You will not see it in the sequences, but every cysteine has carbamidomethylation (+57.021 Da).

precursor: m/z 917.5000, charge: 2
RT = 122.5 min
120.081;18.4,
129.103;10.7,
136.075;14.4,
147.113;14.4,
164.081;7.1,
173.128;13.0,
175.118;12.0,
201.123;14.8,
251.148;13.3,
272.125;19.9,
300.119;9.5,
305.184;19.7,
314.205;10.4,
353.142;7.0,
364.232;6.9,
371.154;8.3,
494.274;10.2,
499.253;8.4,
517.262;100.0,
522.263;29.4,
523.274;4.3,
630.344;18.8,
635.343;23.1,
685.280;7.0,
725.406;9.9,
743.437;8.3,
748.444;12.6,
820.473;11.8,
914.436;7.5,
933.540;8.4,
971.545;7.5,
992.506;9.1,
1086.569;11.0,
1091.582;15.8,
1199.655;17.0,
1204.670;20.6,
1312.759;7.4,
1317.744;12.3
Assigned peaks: y1 at 147.113 | y3 at 305.184 | y5 at 517.262 | y6 at 630.344 | y7 at 743.437 | y9 at 971.545 | y10 at 1086.569 | y11 at 1199.655 | y12 at 1312.759 | y13^2+ at 725.406 | b3 at 272.125 | b5 at 522.263 | b6 at 635.343 | b7 at 748.444 | b9 at 992.506 | b10 at 1091.582 | b11 at 1204.670 | b12 at 1317.744 | y1-H2O at 129.103 | y2-NH3 at 201.123 | y5-H2O at 499.253 | a5 at 494.274 | int. PDS at 300.119 | int. PDSA at 371.154
Assignment: N[+0.9840]GVIHLIDEVLIPDSAK
Reliability: 98%
PTMs: deamidation on N1 | Elemental formula: C82H136N20O27 | Theoretical neutral mass: 1832.9884 Da | Precursor error: -1.6 ppm | Matched intensity: 75% | Bonds covered: 12 of 16 | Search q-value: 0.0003 | Order taken from the database: N1-V3, P13-D14, S15-A16

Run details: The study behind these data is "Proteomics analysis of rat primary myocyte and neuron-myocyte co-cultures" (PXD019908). The biological material was derived from Rattus norvegicus. Conditions of this sample: material: neonatal cardiomyocyte and sympathetic neuron co-culture cells; treatment: co-culture with sympathetic stellate neurons. The peptides come from proteins digested with trypsin. Measured on Q Exactive.